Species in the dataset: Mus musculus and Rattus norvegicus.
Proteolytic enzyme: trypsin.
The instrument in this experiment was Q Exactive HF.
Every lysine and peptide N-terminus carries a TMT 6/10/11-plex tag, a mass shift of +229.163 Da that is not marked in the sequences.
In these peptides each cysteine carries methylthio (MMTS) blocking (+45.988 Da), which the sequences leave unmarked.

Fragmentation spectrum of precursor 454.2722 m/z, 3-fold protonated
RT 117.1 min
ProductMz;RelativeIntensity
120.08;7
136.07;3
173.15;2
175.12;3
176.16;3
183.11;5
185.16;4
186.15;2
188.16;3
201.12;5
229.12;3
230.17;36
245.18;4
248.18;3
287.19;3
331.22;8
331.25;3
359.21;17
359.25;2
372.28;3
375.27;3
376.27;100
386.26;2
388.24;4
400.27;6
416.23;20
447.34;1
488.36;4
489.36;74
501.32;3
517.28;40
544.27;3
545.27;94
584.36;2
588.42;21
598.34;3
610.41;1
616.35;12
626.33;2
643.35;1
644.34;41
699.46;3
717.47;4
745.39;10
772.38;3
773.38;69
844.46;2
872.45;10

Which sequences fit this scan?
EGEVEVLK
Est. probability: 99%

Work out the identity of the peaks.
y1 +K 376.27, y2 +L 489.36, y2^2 245.18, y3 +V 588.42, y4 +E 717.47, b1 +E 359.21, b2 +G 416.23, b3 +E 545.27, b4 +V 644.34, b5 +E 773.38, b6 +V 872.45, y1-17 359.25, y4-18 699.46, b4-18 626.33, a1 331.22, a2 388.24, a3 517.28, a4 616.35, a5 745.39, a6 844.46, internal EV-28 201.12, internal EV 229.12, cleaved tag 230.17